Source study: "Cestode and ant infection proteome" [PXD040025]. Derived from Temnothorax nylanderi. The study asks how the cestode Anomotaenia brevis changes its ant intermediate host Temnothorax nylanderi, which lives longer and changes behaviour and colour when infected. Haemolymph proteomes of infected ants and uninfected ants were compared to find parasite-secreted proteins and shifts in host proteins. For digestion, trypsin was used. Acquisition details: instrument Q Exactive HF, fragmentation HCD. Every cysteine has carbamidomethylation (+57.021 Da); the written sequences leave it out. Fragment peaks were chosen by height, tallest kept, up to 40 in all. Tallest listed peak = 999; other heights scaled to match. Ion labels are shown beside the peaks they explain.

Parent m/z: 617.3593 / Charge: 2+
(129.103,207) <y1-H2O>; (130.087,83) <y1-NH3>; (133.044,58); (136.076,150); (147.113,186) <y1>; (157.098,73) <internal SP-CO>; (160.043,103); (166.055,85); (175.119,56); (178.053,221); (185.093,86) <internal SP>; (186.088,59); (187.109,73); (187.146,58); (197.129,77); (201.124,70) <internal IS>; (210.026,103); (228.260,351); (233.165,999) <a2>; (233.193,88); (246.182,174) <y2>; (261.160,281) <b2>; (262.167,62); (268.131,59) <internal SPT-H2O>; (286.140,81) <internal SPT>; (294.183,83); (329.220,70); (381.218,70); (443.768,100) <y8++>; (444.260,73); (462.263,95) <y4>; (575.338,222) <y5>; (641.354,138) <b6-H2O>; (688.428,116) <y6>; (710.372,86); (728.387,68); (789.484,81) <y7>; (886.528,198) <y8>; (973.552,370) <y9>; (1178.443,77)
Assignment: FISPTILTDVK
Estimated probability: 99%
Molecular formula: C58H96N12O17
Precursor mass error: +1.9 ppm
Explained intensity: 64%
Bond coverage: 8 of 10
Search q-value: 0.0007
Order taken from the database: F1-I2, T8-D9